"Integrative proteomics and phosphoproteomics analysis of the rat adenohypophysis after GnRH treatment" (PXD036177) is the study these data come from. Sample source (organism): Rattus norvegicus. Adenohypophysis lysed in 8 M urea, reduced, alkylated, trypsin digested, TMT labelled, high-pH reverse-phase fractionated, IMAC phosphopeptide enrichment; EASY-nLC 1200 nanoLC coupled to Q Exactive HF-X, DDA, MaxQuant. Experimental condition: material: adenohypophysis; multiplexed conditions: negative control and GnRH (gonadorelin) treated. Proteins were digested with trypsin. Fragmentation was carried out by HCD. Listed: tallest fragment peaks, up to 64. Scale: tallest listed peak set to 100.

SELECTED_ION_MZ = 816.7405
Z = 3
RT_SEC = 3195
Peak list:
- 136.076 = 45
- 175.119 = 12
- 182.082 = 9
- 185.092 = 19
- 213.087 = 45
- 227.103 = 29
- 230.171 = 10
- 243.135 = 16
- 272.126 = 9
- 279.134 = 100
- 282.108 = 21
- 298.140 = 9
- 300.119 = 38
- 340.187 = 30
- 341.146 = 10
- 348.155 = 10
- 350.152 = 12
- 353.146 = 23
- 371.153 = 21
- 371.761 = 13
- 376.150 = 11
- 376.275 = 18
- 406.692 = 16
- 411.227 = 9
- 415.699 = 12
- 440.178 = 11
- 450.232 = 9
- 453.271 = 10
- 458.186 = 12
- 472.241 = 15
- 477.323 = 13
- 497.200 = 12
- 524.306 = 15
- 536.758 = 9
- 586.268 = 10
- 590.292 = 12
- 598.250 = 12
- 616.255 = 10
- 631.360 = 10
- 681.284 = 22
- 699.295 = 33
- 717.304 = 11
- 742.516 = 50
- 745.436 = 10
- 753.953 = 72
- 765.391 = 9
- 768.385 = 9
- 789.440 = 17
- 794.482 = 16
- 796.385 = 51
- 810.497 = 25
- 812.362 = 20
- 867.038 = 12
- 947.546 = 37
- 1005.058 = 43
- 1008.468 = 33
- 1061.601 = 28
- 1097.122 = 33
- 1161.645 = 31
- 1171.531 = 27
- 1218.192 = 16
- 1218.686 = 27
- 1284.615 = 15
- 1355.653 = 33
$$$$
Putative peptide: (tmt)-TFC(cam)GTPDYIAPEIIAYQPY - strong, 90%
Modified residues: a TMT 6/10/11-plex tag on the N-terminus and carbamidomethylation on C3; Calculated mass: 2447.1922 Da; Precursor mass error: +3.1 ppm; Intensity explained: 29%; Cleavages seen: 7 of 18
Ion assignments: y(2) 279.134; b(5) 796.385; immonium Y 136.076; b(7) 1008.468; b(10) 1355.653; internal PEI 340.187; b(8) 1171.531; internal PEIIA 524.306; b(9) 1284.615; internal PDY 376.150; internal PEII 453.271; cleaved tag 230.171; internal APE 298.140; y(1) 182.082; internal IAPE 411.227